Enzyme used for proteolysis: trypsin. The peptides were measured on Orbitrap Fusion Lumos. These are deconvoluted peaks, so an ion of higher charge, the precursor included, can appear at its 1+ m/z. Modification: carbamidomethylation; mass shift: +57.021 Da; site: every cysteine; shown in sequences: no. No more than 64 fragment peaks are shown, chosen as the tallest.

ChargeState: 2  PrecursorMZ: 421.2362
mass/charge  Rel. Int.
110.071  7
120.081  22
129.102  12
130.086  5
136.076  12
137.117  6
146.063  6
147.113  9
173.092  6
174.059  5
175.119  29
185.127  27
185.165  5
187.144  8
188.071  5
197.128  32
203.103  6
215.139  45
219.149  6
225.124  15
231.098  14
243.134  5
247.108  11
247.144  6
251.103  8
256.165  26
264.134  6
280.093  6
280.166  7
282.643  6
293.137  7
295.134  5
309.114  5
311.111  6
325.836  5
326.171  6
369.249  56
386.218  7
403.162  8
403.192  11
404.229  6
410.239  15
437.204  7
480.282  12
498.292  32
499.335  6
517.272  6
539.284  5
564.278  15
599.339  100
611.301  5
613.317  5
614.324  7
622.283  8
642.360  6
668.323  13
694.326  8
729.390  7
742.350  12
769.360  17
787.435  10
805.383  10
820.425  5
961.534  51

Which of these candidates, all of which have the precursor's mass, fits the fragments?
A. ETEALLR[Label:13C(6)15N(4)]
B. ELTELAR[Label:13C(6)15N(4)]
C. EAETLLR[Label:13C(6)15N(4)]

Final answer: B, ELTELAR[Label:13C(6)15N(4)].

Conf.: 99%
Fragment annotation: y1 at 185.13 | a2 at 215.14 | b2-H2O at 225.12 | b2 at 243.13 | y2 at 256.17 | b3-H2O at 326.17 | y3 at 369.25 | y4-H2O at 480.28 | y4 at 498.29 | y5 at 599.34